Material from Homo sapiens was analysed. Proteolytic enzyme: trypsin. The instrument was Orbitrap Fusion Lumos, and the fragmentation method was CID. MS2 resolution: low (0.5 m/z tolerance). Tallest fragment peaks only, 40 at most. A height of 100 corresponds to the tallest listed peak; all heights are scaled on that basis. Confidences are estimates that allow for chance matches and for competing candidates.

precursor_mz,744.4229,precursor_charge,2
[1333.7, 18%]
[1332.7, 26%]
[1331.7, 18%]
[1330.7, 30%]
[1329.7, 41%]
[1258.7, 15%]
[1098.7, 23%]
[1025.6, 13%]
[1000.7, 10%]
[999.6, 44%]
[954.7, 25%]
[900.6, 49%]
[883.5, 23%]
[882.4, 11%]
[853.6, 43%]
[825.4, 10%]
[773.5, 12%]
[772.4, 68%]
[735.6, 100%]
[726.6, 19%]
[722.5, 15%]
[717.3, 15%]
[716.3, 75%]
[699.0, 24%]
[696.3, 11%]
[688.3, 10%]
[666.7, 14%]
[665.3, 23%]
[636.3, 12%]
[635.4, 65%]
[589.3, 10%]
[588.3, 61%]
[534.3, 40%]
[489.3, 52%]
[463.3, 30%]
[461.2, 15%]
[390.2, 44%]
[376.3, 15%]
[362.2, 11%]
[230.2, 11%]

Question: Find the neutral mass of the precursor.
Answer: 1486.831 Da, i.e. (m/z − 1.00728) × 2.

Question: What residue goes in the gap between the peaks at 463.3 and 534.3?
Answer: The gap equals 71.0 and corresponds to alanine (A), which has a residue mass of 71.0.

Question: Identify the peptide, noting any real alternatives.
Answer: [+229.1629]-C[+57.0215]VVQHTASK[+229.1629] (near certain, 99%)

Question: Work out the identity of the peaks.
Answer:
362.2  a1
376.3  y1
390.2  b1
461.2  a2
463.3  y2
489.3  b2
534.3  y3
588.3  b3
589.3  b3 isotope
635.4  y4
636.3  y4 isotope
716.3  b4
717.3  b4 isotope
735.6  p-18^2+
772.4  y5
773.5  y5 isotope
825.4  a5
853.6  b5
882.4  y6-18
883.5  y6-17
900.6  y6
999.6  y7
1000.7  y7 isotope
1025.6  b7
1098.7  y8

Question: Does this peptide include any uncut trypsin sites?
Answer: It has none.

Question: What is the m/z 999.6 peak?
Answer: You are looking at y7 at m/z 999.6, which corresponds to the last 7 residues (VQHTASK), charge 1+.

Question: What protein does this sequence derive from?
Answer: Immunoglobulin delta heavy chain (P0DOX3), residues 213 to 221; the same sequence is also encoded elsewhere (other genes: 1).